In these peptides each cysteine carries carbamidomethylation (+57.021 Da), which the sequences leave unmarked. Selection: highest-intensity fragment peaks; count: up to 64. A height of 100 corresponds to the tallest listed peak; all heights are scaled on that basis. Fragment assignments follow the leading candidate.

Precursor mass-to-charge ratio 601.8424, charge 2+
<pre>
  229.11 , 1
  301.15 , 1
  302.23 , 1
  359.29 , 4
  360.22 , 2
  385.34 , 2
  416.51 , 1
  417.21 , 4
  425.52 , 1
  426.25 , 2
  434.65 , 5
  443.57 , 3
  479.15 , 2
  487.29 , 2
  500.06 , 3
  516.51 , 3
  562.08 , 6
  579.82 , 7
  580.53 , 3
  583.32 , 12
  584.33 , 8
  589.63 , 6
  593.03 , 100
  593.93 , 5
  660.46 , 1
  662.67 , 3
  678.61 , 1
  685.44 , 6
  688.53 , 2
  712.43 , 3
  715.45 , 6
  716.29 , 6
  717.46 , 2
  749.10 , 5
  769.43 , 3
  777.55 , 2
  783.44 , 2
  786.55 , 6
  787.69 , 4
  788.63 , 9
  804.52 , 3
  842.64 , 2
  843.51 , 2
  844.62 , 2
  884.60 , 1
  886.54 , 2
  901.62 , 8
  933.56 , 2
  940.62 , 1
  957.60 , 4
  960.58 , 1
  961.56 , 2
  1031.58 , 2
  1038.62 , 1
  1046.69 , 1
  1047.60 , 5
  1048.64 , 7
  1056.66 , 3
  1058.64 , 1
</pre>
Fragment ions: y7 at 685.44; y8 at 786.55; y9 at 901.62; y10 at 1048.64; b3 at 417.21; b8 at 886.54; b9 at 957.60; b10 at 1056.66; y10-NH3 at 1031.58; parent-H2O²⁺ at 593.03; y8 M+1 at 787.69
Assignment: (+26.02)-KFDTPATVAVK - favoured
Observed mass: 1201.670 Da

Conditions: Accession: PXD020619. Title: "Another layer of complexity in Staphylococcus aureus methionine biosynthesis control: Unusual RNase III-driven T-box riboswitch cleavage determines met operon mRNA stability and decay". The sample was prepared from Staphylococcus aureus subsp. aureus str. Newman. Sample details: strain: Newman; material: cells; medium: chemically defined medium without methionine; treatment: methionine addition after methionine deprivation; dose: 10 mM methionine. Protease used: trypsin. Fragment tolerance: 0.5 m/z.